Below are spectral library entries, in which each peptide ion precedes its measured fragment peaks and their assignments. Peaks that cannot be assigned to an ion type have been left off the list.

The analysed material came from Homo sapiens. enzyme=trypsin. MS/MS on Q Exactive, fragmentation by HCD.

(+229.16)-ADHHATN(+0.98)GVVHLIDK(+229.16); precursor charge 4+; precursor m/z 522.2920
110.072	999 (Imm-H)
209.103	23 (HA internal)
209.140	16 (VH-CO internal)
223.155	29 (HL-CO internal)
230.170	156 (whole tag)
237.135	16 (VH internal)
247.130	13 (HH-CO internal)
251.150	29 (HL internal)
253.093	21 (DH internal)
275.125	28 (HH internal)
376.276	255 (y1)
427.769	15 (y5++)
461.189	15 (DHHA internal)
480.230	18 (b7-H2O++)
489.235	23 (b7++)
491.302	172 (y2)
508.740	13 (b8-H2O++)
517.745	28 (b8++)
558.275	22 (b9-H2O++)
567.281	43 (b9++)
604.387	151 (y3)
616.814	25 (b10++)
717.471	55 (y4)
Estimated probability: 0.90

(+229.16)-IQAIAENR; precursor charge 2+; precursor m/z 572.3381
101.072	32 (Imm-Q)
102.056	75 (Imm-E)
112.088	101 (Imm-R-NH3)
157.109	19 (y1-H2O)
158.092	120 (y1-NH3)
175.119	359 (y1)
230.170	999 (whole tag)
272.135	204 (y2-NH3)
289.161	416 (y2)
313.187	61 (QAI internal)
315.259	202 (a1)
343.254	234 (b1)
384.221	19 (QAIA internal)
418.201	17 (y3)
443.314	15 (a2)
471.313	181 (b2)
472.210	19 (y4-NH3)
489.242	32 (y4)
514.355	50 (a3)
542.350	306 (b3)
563.824	40 (p-NH3++)
602.326	36 (y5)
627.437	39 (a4)
655.433	160 (b4)
673.361	57 (y6)
726.469	106 (b5)
784.394	41 (y7-NH3)
Estimated probability: 0.99

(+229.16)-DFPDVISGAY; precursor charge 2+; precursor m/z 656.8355
117.066	21 (SG-CO internal)
120.081	331 (Imm-F)
136.076	383 (Imm-Y)
145.061	175 (SG internal)
173.128	18 (IS-CO internal)
182.081	366 (y1)
183.113	90 (IS-H2O internal)
201.123	52 (IS internal)
213.087	49 (PD internal)
216.098	89 (SGA internal)
230.170	285 (whole tag)
240.134	62 (ISG-H2O internal)
253.118	80 (y2)
258.144	16 (ISG internal)
312.154	23 (PDV internal)
345.197	179 (b1)
464.270	65 (a2)
492.265	226 (b2)
704.344	999 (b4)
775.417	56 (a5)
803.412	510 (b5)
916.498	25 (b6)
Estimated probability: 0.99

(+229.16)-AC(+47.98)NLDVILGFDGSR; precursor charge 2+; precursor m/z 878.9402
112.087	57 (Imm-R-NH3)
120.081	124 (Imm-F)
158.092	103 (y1-NH3)
175.119	272 (y1)
230.170	363 (whole tag)
245.124	46 (y2-NH3)
262.150	41 (y2)
273.212	258 (a1)
301.162	41 (y3-H2O)
301.207	703 (b1)
302.146	68 (y3-NH3)
319.172	999 (y3)
320.123	36 (GFD internal)
328.186	65 (LDV internal)
417.172	59 (y4-NH3)
434.198	111 (y4)
452.200	182 (b2)
538.249	128 (a3)
566.243	582 (b3)
581.268	49 (y5)
621.261	53 (y6-NH3)
638.288	285 (y6)
679.327	82 (b4)
751.372	269 (y7)
777.327	222 (b5-NH3)
794.353	33 (b5)
864.456	170 (y8)
963.524	202 (y9)
1078.551	128 (y10)
1191.635	108 (y11)
1288.657	32 (y12-NH3)
1305.682	69 (y12)
Estimated probability: 0.90